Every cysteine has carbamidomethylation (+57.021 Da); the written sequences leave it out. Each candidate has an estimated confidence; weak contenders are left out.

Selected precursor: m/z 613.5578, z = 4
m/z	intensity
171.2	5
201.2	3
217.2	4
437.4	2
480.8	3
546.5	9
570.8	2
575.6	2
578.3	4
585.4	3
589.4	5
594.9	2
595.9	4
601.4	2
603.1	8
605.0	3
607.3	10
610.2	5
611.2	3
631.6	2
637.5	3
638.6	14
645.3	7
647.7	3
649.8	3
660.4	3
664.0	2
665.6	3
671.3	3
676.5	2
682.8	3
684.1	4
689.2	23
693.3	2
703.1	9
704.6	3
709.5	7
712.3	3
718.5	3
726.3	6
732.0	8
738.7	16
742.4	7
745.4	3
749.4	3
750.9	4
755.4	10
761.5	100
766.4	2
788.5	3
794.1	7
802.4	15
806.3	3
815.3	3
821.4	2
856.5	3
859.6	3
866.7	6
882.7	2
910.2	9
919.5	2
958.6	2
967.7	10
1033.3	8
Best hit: AVSEMDSKQAEAIMSPQFIGRR
Chance of being right: 0.99
Other contenders: -
Modified residues: none
Calculated monoisotopic mass: 2450.2046 Da
Backbone bonds with an ion: 11 of 21
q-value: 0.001
Protein match: Tyrosine 3-monooxygenase (TH, A0A6J0T7A0)
Location: 17-38
Taxon: Pogona vitticeps
Observed mass: 2450.202 Da
Ion assignments:
171.2	5	b(2)
201.2	3	?
217.2	4	?
437.4	2	?
480.8	3	?
546.5	9	y(9)++
570.8	2	?
575.6	2	?
578.3	4	?
585.4	3	?
589.4	5	?
594.9	2	?
595.9	4	?
601.4	2	?
603.1	8	?
605.0	3	?
607.3	10	y(16)+++
610.2	5	?
611.2	3	?
631.6	2	?
637.5	3	?
638.6	14	y(11)++
645.3	7	?
647.7	3	?
649.8	3	?
660.4	3	?
664.0	2	?
665.6	3	?
671.3	3	?
676.5	2	?
682.8	3	?
684.1	4	?
689.2	23	y(18)+++
693.3	2	?
703.1	9	y(12)++
704.6	3	?
709.5	7	?
712.3	3	?
718.5	3	?
726.3	6	?
732.0	8	y(19)+++
738.7	16	y(13)++
742.4	7	?
745.4	3	?
749.4	3	?
750.9	4	?
755.4	10	?
761.5	100	y(20)+++
766.4	2	?
788.5	3	?
794.1	7	?
802.4	15	y(14)++
806.3	3	?
815.3	3	?
821.4	2	?
856.5	3	?
859.6	3	?
866.7	6	y(15)++
882.7	2	?
910.2	9	y(16)++
919.5	2	?
958.6	2	?
967.7	10	y(17)++
1033.3	8	y(18)++

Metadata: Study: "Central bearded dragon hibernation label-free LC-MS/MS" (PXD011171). The material is from Pogona vitticeps. The study profiles transcriptome and proteome changes across the hibernation season in a reptile, the central bearded dragon. Brain, heart and skeletal muscle were taken from three male animals per time point; proteomics compared late hibernation with 2 months post-arousal using label-free quantification. The proteins underwent trypsin digestion. The mass spectrometer was Orbitrap Fusion Lumos. Fragment m/z values are accurate only to about 0.5.